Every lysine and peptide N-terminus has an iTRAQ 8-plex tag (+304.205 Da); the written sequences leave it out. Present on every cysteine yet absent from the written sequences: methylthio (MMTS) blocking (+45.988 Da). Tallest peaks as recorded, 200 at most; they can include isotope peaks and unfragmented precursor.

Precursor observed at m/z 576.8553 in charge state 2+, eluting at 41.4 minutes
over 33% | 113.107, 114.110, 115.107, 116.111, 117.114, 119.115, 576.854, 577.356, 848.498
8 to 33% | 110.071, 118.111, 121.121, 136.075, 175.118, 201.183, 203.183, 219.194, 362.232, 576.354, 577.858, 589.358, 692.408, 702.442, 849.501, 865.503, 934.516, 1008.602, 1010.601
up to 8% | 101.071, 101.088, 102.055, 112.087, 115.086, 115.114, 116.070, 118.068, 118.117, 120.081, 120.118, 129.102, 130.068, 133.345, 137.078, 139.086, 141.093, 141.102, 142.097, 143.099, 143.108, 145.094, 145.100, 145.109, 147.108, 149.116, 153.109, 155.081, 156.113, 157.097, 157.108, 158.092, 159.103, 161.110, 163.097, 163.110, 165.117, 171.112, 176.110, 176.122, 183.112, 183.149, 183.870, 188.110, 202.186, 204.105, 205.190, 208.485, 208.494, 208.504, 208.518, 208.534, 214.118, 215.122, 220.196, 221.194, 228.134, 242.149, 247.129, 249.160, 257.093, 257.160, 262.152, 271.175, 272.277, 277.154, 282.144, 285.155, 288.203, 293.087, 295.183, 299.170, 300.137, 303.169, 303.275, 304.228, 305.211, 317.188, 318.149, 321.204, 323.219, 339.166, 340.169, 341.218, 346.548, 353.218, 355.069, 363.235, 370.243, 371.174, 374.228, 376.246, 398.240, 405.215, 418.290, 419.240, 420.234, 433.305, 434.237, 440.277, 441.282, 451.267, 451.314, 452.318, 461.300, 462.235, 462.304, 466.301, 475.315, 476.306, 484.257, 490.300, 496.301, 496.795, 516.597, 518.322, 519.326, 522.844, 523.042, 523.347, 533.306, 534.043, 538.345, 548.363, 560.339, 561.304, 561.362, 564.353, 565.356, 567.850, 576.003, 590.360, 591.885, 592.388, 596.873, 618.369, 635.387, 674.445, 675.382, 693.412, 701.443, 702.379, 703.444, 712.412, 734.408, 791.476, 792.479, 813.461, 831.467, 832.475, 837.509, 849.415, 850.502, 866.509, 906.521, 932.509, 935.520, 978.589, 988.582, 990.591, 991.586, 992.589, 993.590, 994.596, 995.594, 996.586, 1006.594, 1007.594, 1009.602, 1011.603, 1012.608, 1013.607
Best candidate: GVGALYLR
Match probability: 98%
Modifications: only the fixed ones; Explained intensity: 58%; Backbone bonds with an ion: 7 of 7; Residues the ladder does not order: none
Assigned peaks:
ion	m/z
immonium R-NH3	112.09
reporter ion	113.11
reporter ion	114.11
reporter ion	115.11
reporter ion	115.11
reporter ion	116.11
reporter ion	117.11
reporter ion	118.11
reporter ion	118.12
reporter ion	119.12
reporter ion	120.12
reporter ion	121.12
immonium Y	136.08
immonium Y 13C	137.08
y1-H2O	157.11
y1-NH3	158.09
y1	175.12
y1 13C	176.12
int. VGA	228.13
int. GAL	242.15
y2-NH3	271.18
y2	288.20
cleaved tag	305.21
int. VGAL	341.22
b1	362.23
b1 13C	363.24
int. GALY	405.22
a2	433.31
y3-NH3	434.24
y3	451.27
b2	461.30
b2 13C	462.30
b3	518.32
b3 13C	519.33
a4	561.36
y4	564.35
y4 13C	565.36
prec-H2O++	567.85
prec++	576.85
prec++ 13C	577.36
prec++ 13C2	577.86
b4	589.36
b4 13C	590.36
y5	635.39
a5	674.45
y6-NH3	675.38
y6	692.41
y6 13C	693.41
b5	702.44
b5 13C	703.44
y7	791.48
y7 13C	792.48
a6	837.51
b6	865.50
b6 13C	866.51
b7	978.59

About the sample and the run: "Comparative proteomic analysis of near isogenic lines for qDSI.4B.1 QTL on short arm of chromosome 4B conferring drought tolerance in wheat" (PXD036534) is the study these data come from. The sample material stems from Triticum aestivum. The sample: strain: near-isogenic line pair qDSI.4B.1-8; material: flag leaf; time: 7 days after anthesis; fraction: 8. Proteolysis: trypsin. Acquisition was done on Q Exactive HF.